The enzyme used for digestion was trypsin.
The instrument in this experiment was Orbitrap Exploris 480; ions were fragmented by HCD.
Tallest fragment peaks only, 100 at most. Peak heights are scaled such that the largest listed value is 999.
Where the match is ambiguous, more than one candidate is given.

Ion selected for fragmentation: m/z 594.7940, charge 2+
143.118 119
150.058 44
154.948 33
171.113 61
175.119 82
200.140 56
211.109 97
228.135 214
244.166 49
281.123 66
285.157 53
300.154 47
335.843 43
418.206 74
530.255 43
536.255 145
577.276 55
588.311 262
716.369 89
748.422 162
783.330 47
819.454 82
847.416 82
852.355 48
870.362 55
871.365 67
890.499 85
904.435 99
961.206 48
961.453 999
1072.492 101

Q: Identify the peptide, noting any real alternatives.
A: VQGGMQGINER [secure, 99%]

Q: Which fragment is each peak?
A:
143.118 → int(GI-28)
171.113 → int(GI)
175.119 → y1
200.140 → a2
211.109 → b2-17
228.135 → b2
285.157 → b3
418.206 → y3
536.255 → y10-18^2
588.311 → y5
716.369 → y6
847.416 → y7
904.435 → y8
961.453 → y9
1072.492 → y10-17

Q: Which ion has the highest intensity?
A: It is y9 at m/z 961.453: the last 9 residues (GGMQGINER), charge 1+.

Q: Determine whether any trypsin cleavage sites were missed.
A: Count: 0.